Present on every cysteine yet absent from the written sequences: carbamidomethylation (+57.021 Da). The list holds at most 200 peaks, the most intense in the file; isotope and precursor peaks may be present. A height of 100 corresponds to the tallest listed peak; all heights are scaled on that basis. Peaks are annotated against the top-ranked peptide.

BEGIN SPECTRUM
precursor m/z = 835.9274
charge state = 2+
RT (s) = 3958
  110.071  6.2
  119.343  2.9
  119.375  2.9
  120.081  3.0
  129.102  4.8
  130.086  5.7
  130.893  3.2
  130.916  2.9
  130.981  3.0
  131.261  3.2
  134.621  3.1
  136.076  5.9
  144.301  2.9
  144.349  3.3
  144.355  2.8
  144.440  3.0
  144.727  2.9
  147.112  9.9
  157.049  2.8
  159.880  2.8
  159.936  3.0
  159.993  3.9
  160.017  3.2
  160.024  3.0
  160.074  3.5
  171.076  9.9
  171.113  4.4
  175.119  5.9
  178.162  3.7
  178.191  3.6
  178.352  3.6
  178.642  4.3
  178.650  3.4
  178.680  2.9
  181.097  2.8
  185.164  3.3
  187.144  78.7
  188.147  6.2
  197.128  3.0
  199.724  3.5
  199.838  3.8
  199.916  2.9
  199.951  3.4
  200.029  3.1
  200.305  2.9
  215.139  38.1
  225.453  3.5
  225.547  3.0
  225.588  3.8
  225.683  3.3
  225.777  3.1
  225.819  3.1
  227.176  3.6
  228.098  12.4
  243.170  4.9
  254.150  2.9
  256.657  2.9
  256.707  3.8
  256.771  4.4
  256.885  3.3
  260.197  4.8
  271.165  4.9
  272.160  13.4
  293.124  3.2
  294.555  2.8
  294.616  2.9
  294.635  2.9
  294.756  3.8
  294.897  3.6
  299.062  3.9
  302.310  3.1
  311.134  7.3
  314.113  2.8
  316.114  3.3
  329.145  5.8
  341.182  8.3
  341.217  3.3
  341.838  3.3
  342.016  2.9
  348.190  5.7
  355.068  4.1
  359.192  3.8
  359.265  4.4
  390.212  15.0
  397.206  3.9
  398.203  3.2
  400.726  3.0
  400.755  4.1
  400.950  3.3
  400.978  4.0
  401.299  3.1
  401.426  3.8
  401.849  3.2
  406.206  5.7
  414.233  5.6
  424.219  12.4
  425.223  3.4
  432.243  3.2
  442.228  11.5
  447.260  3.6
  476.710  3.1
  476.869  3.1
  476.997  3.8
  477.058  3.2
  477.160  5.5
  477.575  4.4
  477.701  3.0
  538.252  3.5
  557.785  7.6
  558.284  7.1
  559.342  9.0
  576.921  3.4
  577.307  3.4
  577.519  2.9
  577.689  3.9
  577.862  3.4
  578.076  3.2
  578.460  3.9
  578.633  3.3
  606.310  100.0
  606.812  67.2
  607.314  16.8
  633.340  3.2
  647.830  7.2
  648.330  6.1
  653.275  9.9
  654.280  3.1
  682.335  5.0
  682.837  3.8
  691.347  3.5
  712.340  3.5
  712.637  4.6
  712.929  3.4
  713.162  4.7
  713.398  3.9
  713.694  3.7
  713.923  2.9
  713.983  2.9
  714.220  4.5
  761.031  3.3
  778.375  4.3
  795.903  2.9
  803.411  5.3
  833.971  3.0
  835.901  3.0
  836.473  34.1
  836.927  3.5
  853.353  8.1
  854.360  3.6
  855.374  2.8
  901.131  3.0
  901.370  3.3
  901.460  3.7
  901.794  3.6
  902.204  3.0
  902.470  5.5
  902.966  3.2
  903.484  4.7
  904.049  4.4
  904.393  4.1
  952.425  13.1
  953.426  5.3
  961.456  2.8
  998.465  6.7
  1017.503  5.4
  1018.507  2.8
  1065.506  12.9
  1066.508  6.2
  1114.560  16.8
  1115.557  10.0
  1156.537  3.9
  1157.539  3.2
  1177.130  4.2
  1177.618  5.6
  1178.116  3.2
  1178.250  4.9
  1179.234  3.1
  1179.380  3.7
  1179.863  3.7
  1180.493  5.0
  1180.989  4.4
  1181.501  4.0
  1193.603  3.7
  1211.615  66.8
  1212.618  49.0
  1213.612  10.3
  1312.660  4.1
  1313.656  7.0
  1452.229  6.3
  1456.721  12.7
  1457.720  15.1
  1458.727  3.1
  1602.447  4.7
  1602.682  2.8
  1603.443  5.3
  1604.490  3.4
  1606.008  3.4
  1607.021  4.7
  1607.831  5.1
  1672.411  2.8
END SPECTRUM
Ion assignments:
- 147.11: y1
- 260.20: y2
- 359.27: y3
- 559.34: y5
- 803.41: y7
- 1017.50: y9
- 1114.56: y10
- 557.79: y10^2
- 1211.62: y11
- 606.31: y11^2
- 1312.66: y12
- 1456.72: y14
- 215.14: b2
- 272.16: b3
- 359.19: b4
- 129.10: y1-H2O
- 130.09: y1-NH3
- 243.17: y2-NH3
- 1193.60: y11-H2O
- 647.83: y12-H2O^2
- 691.35: y13-H2O^2
- 197.13: b2-H2O
- 254.15: b3-H2O
- 341.18: b4-H2O
- 442.23: b5-H2O
- 187.14: a2
- 171.11: internal-IG
- 316.11: internal-EDA
- 538.25: internal-PPDVE
- 653.28: internal-PPDVED
- 188.15: a2 isotope
- 558.28: y10^2 isotope
- 606.81: y11^2 isotope
- 607.31: y11^2 2nd isotope
- 648.33: y12-H2O^2 isotope
- 654.28: internal-PPDVED isotope
- 1018.51: y9 isotope
- 1115.56: y10 isotope
- 1212.62: y11 isotope
- 1213.61: y11 2nd isotope
- 1457.72: y14 isotope
- 1458.73: y14 2nd isotope
Best candidate: TIGSTPPDVEDAEVIK
P(correct): 0.99
Modifications: none
Calculated monoisotopic mass: 1669.8410 Da
Error: -0.5 ppm
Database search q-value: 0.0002
Protein match: Phosphoribosylformylglycinamidine synthase (A0A0F7SFA4)
Protein's organism: Phaffia rhodozyma
Neutral mass: 1669.840 Da

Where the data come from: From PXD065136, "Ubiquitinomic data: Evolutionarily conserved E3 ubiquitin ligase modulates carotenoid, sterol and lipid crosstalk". Species of origin: Phaffia rhodozyma. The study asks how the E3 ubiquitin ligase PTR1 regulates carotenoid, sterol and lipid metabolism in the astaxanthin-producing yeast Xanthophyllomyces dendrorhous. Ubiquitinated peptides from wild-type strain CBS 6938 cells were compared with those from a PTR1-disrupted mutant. Conditions of this sample: strain: CBS 6938; material: cells; time: 12 h culture; extract: K-ε-GG ubiquitin remnant peptide enrichment. Proteolytic enzyme: trypsin. Fragmentation was carried out by HCD, with Q Exactive HF-X as the instrument.